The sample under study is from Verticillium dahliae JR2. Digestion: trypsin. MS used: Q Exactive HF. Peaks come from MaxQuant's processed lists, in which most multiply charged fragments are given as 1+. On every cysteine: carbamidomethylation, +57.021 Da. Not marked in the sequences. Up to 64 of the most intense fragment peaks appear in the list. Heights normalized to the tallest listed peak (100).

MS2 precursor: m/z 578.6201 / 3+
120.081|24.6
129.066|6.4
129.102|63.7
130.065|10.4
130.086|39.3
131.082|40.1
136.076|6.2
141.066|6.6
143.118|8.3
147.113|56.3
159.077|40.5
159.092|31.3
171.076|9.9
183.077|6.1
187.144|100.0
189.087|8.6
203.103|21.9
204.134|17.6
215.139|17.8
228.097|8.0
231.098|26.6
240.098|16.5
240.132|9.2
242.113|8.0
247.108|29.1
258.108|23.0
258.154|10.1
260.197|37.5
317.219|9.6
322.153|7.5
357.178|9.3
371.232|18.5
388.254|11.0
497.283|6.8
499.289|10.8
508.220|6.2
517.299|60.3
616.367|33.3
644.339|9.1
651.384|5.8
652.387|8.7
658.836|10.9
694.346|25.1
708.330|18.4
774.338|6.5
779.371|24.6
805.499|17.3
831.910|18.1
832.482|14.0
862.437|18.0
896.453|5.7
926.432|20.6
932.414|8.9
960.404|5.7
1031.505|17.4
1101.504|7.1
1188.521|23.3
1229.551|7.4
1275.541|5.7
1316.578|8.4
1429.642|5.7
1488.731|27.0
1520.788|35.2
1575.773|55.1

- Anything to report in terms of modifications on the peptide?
  None.

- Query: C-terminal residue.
  Lysine (K).

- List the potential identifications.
  ASSTAERDNWVEQLK (confident, 99%)

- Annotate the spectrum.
  129.10 is y1-H2O | 517.30 is y4 | 147.11 is y1 | 1575.77 is y13 | 159.08 is b2 | 131.08 is a2 | 130.09 is y1-NH3 | 260.20 is y2 | 616.37 is y5 | 159.09 is immonium W | 1488.73 is y12 | 694.35 is y11++ | 258.11 is internal EQ | 371.23 is y3-NH3 | 831.91 is y14++ | 1031.51 is y8 | 240.10 is internal EQ-H2O | 388.25 is y3 | 658.84 is y10++ | 499.29 is y4-H2O | 171.08 is internal ST-H2O | 357.18 is internal VEQ | 932.41 is b9 | 189.09 is internal ST | 228.10 is b3-H2O | 141.07 is b2-H2O

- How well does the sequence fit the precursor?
  The calculated m/z equals 578.6200; accordingly, the error equals +0.3 ppm.

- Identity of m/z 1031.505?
  The peak at m/z 1031.505 belongs to y8, i.e. the last 8 residues (DNWVEQLK), charge 1+.